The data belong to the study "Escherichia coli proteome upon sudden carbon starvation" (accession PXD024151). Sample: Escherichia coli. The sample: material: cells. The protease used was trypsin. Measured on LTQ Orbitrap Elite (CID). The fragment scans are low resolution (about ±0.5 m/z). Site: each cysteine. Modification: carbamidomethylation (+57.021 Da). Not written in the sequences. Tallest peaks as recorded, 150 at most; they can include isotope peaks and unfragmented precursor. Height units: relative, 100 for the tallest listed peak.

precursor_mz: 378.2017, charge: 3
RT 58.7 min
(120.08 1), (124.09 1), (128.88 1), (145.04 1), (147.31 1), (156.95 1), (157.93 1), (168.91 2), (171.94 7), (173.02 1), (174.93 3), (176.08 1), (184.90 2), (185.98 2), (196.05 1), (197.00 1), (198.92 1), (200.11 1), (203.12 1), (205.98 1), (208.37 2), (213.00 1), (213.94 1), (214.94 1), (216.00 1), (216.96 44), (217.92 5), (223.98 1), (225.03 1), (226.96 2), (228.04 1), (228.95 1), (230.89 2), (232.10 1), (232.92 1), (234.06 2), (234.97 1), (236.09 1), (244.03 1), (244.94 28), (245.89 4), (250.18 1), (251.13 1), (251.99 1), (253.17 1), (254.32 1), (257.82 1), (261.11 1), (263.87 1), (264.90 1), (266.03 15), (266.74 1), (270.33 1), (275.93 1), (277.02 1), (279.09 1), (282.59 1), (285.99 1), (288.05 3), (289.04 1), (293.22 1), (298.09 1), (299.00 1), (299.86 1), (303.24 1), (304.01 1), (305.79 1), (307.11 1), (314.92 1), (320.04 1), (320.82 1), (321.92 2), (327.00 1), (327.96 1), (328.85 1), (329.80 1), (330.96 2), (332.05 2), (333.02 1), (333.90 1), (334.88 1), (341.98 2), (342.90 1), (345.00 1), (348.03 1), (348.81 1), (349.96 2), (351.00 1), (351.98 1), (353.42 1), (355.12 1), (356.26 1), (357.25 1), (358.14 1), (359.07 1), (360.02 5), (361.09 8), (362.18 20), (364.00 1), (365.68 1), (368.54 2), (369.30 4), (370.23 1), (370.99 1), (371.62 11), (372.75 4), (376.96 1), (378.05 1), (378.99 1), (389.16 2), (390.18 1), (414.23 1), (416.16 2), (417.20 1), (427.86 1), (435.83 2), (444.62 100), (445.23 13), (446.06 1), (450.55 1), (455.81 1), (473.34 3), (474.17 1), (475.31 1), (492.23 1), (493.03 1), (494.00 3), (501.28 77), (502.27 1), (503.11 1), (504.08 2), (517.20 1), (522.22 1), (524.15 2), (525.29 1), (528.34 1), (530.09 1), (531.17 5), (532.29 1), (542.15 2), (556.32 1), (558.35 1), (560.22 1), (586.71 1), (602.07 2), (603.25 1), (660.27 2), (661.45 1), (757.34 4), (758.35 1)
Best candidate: MLMPEDKIR (very high, 99%)
Chemical formula: C48H85N13O14S2
Bond coverage: 6 of 8
Taxon: Escherichia coli
Stretches of unproven order: P4-E5, D6-K7
Peak annotations: 174.93 y1 | 216.96 a2 | 226.96 b2-H2O | 244.94 b2 | 266.03 y4++ | 288.05 y2 | 444.62 y7++ | 501.28 y8++ | 531.17 y4 | 532.29 y4 isotope | 757.34 y6 | 758.35 y6 isotope